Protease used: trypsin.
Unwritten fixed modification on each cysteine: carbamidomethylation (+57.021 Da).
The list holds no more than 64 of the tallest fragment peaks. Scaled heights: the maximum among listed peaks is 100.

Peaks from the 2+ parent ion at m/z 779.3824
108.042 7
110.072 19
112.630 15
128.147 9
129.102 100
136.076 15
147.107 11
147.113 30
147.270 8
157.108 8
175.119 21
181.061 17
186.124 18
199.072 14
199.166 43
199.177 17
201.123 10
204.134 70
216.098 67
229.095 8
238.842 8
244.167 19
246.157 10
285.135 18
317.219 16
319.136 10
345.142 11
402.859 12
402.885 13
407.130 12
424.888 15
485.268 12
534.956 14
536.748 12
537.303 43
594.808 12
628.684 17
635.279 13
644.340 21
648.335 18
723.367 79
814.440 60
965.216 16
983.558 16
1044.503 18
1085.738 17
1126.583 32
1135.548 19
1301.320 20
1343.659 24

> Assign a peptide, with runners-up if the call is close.
  SQSEGAFKGEYGIGK (confident, 98%)

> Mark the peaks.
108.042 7 none
110.072 19 none
112.630 15 none
128.147 9 none
129.102 100 y1-18
136.076 15 immonium Y
147.107 11 none
147.113 30 y1
147.270 8 none
157.108 8 none
175.119 21 none
181.061 17 none
186.124 18 y2-18
199.072 14 b2-17
199.166 43 none
199.177 17 none
201.123 10 none
204.134 70 y2
216.098 67 b2
229.095 8 none
238.842 8 none
244.167 19 none
246.157 10 none
285.135 18 none
317.219 16 y3
319.136 10 none
345.142 11 int(QSE)
402.859 12 none
402.885 13 none
407.130 12 none
424.888 15 none
485.268 12 none
534.956 14 none
536.748 12 none
537.303 43 y5
594.808 12 none
628.684 17 none
635.279 13 none
644.340 21 none
648.335 18 y6-18
723.367 79 y7
814.440 60 none
965.216 16 none
983.558 16 none
1044.503 18 none
1085.738 17 none
1126.583 32 y11
1135.548 19 none
1301.320 20 none
1343.659 24 none